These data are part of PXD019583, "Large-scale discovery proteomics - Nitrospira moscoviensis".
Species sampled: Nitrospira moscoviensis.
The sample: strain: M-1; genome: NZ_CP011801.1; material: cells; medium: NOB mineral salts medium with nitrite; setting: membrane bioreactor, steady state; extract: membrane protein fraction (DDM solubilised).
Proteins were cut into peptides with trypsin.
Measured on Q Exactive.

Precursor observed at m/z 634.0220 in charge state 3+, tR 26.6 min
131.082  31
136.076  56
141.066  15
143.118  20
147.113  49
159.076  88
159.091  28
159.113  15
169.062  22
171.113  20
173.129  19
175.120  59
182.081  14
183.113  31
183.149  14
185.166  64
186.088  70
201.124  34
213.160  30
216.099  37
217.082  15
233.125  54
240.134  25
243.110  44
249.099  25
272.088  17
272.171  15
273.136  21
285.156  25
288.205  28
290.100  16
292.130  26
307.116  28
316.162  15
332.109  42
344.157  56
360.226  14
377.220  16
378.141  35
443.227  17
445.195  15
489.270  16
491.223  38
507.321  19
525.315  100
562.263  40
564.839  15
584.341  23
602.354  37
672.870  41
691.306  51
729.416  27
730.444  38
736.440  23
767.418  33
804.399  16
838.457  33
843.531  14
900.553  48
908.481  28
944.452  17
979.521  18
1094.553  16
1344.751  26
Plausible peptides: {"TGGQVISEDLGIKLENVK": 0.99}
Formula: C82H142N22O29 | Monoisotopic mass: 1899.0313 Da | Explained intensity: 38% | Cleavages seen: 14 of 17 | Protein match: Chaperonin GroEL (groEL, A0A0K2G9S5) | Protein's organism: Nitrospira moscoviensis | Observed mass: 1899.044 Da | Termini: one end was not made by the enzyme | Stretches of unproven order: T1-G2, S7-E8, N16-V17
Matched peaks: {"a2": 131.082, "b2-H2O": 141.066, "y1": 147.113, "b2": 159.076, "b3": 216.099, "int. GGQ": 243.110, "int. GQV": 285.156, "a4": 316.162, "int. SED": 332.109, "b4": 344.157, "y3": 360.226, "b5": 443.227, "int. ISED": 445.195, "y4": 489.270, "y9²⁺": 507.321, "y10²⁺": 564.839, "y5-H2O": 584.341, "y5": 602.354, "y12²⁺": 672.870, "y13²⁺": 729.416, "y6": 730.444, "y7": 843.531, "y8": 900.553, "y12": 1344.751}